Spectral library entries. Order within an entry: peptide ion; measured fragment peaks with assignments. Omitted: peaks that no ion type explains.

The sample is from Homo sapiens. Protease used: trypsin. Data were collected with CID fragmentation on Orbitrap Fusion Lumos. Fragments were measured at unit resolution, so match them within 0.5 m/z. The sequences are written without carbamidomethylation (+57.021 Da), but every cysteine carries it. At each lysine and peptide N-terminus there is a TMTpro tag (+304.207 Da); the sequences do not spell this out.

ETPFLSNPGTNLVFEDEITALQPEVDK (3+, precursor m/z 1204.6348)
451.3:3 y1
535.2:2 b2
566.4:4 y2
665.4:2 y3
779.4:4 b4
891.5:100 y5
979.5:6 b6
1002.6:11 y6-NH3
1003.6:4 y6-NH3 M+1
1019.5:28 y6
1020.6:20 y6 M+1
1093.6:25 b7
1094.6:8 b7 M+1
1132.7:23 y7
1133.6:17 y7 M+1
1155.0:13 b18++
1232.1:45 b20-H2O++
1297.7:19 b21++
1348.6:3 b10
1349.8:2 b10 M+1
1360.9:3 y22++
1462.8:3 b11
1575.7:3 b12
1576.9:3 b12 M+1
1674.9:9 b13
1822.0:3 b14
Posterior probability: 0.99

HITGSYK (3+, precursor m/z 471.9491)
328.7:53 b3++
357.2:45 b4++
391.8:35 b5-H2O++
400.7:39 b5++
442.3:34 b1
443.1:9 b1 M+1
451.2:63 y1
465.9:100 precursor-H2O+++
555.4:20 b2
614.5:26 y2
701.5:12 y3
758.4:27 y4
Posterior probability: 0.99

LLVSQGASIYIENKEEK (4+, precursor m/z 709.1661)
451.3:100 y1
530.8:8 b8++
578.4:45 b9-H2O++
580.4:42 y2
581.4:14 y2 M+1
630.4:25 b3
668.9:23 b10++
691.4:22 y3-H2O
725.4:11 b11++
790.0:13 b12++
830.9:31 y8++
931.0:12 y10++
973.7:9 b7
974.7:7 b7 M+1
1173.7:8 b9
Posterior probability: 0.99